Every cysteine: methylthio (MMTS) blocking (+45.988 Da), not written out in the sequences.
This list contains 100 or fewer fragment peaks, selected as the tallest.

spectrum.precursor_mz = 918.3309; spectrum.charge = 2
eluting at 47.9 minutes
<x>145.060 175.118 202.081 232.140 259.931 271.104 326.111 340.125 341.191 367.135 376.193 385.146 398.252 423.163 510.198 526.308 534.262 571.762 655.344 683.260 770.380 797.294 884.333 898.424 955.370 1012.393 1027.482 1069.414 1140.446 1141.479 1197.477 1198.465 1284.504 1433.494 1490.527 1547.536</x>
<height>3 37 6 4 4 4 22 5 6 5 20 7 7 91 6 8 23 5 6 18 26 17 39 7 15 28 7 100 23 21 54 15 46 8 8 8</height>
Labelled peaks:
m/z 175.118: y1 +R
m/z 232.140: y2 +G
m/z 376.193: y4 +GS
m/z 534.262: y6 +GT
m/z 683.260: y7 +C
m/z 797.294: y8 +N
m/z 884.333: y9 +S
m/z 955.370: y10 +A
m/z 1012.393: y11 +G
m/z 1069.414: y12 +G
m/z 1140.446: y13 +A
m/z 1197.477: y14 +G
m/z 1284.504: y15 +S
m/z 1433.494: y16 +C
m/z 1490.527: y17 +G
m/z 1547.536: y18 +G
m/z 145.060: b2 +SG
m/z 202.081: b3 +G
m/z 271.104: b4-H2O
m/z 385.146: b6-H2O
Putative IDs:
  SGGSGGCSGAGGASNCGTGSGR (prob. 99%)
Modifications: only the fixed ones
Error: +1.2 ppm
Matched intensity: 66%
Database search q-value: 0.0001
Protein: Signal peptidase complex subunit 2 (SPCS2, Q15005)
Location: 11-32

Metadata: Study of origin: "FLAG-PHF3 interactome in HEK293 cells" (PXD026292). The sample derives from Homo sapiens. The study identifies PHF3 as a reader of the phosphorylated RNA polymerase II C-terminal domain and a regulator of transcription and mRNA stability. This dataset maps the PHF3 interactome: FLAG-tagged PHF3 was transiently expressed in HEK293T cells and immunoprecipitated with anti-FLAG beads, with empty-vector immunoprecipitations as controls, across several independent experiments. Experimental condition: strain: HEK293T; material: cells (anti-FLAG immunoprecipitate); time: 48 h after transfection; extract: glycine eluate, trypsin digest. Enzymatic digestion was performed using trypsin. Fragmentation: HCD; instrument: Q Exactive.